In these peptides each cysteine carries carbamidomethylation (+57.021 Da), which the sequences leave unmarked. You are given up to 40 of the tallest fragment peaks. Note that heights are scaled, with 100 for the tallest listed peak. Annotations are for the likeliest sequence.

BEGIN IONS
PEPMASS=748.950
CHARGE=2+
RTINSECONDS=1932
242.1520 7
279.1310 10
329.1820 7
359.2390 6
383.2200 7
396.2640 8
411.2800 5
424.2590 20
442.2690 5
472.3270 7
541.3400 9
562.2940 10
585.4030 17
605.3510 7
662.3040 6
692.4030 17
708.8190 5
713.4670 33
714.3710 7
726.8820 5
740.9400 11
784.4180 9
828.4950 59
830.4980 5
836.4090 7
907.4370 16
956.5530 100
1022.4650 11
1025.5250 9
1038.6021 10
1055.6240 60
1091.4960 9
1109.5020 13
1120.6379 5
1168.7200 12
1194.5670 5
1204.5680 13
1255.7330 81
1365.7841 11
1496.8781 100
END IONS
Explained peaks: 359.24 -> y3 +LAR | 472.33 -> y4 +L | 585.40 -> y5 +L | 713.47 -> y6 +Q | 828.50 -> y7 +D | 956.55 -> y8 +Q | 1055.62 -> y9 +V | 1168.72 -> y10 +I | 1255.73 -> y11 +S | 692.40 -> y12 2+ +Q | 242.15 -> b2 +IQ | 329.18 -> b3 +S | 442.27 -> b4 +I | 541.34 -> b5 +V | 784.42 -> b7 +QD | 1038.60 -> y9-NH3 | 1365.78 -> y12-H2O | 424.26 -> b4-H2O | 1120.64 -> b10-H2O | 1496.88 -> parent
Leading candidate: IQSIVQDQLLLAR
How sure: 0.99
PTMs: none
Formula: C66H117N19O20
Calculated mass: 1495.8722 Da
Bonds covered: 10 of 12
Measured neutral mass: 1495.885 Da
Stretches of unproven order: L11-R13

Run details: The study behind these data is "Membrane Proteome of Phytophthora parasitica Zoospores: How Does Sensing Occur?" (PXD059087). In terms of species, the sample is from Phytophthora nicotianae. Sample conditions: material: zoospore flagella membrane fraction; time: zoospore stage; medium: V8 liquid medium, then 2% water agar for 7 days, zoospores released in water; extract: membrane-enriched (Mem-PER), SDS-PAGE gel band in-gel tryptic digest. Cleavage enzyme: trypsin. Analysis was carried out on timsTOF Pro.